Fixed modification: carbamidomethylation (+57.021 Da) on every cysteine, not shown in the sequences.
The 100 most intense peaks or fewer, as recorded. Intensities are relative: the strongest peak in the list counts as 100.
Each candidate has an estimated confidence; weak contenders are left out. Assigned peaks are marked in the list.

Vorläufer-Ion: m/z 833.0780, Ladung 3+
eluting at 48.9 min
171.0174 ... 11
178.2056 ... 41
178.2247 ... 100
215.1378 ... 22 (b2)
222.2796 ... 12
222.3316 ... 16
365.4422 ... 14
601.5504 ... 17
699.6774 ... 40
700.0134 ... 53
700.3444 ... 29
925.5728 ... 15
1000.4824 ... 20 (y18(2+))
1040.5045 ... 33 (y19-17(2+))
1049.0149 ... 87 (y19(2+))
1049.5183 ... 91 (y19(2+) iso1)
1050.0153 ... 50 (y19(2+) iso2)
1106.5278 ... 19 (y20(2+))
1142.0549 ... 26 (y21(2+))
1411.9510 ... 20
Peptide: LTADPGGSSETSSQVLENHTK(+114.04)PK
Reliability: 40%
Not ruled out: LTADPGGSSETSSQVLENHTKPK(+114.04) 20%
Measured neutral mass: 2496.212 Da

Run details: organism=Homo sapiens. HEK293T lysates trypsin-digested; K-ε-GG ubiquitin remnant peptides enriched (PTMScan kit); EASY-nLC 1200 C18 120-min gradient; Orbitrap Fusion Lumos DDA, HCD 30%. Digest: trypsin. Instrument: Orbitrap Fusion Lumos (fragmentation by HCD).